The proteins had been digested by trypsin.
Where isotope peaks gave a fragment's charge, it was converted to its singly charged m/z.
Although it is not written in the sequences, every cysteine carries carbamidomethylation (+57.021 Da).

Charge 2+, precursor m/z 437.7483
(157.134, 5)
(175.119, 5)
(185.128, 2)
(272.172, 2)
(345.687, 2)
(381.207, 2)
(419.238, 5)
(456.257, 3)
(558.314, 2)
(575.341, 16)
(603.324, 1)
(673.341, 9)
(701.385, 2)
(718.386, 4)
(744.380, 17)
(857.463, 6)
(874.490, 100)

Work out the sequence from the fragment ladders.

Precursor (2+) at m/z 437.7483: neutral mass 873.482 Da.

Start at 19.018 (water plus a proton) and follow the y series from the C-terminus:
y1 175.119: +156.101 = R
y2 272.172: +97.053 = P
y3 419.238: +147.066 = F
y4 575.341: +156.103 = R
Final y -> MH+: 299.15 = a gap that fits L/I + W (order open)

Take a proton (1.007) as the start and read the b series from the N-terminus:
b2 185.128: +184.121 = a gap that fits A + L/I (order open)
b4 456.257: +271.129 = a gap that fits D + R (order open)
b5 603.324: +147.067 = F
Delta mass, final b ion to full peptide (MH+ minus water): 253.15 = a gap that fits P + R (order open)

From b 185.128, y 575.341 and the neutral mass: 115.03 = D

Sequence with mass gaps: {184.121}DRFPR.

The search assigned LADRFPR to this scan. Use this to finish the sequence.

- LA: calculated 184.121, observed 184.121
The whole peptide comes to 873.482 Da, against 873.482 measured.

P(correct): 99%
Annotated peaks: 175.119 y1 +R; 272.172 y2 +P; 419.238 y3 +F; 575.341 y4 +R; 345.687 y5++ +D; 381.207 y6++ +A; 185.128 b2 +LA; 456.257 b4 +DR; 603.324 b5 +F; 558.314 y4-NH3; 673.341 y5-NH3; 744.380 y6-NH3; 157.134 a2; 874.490 parent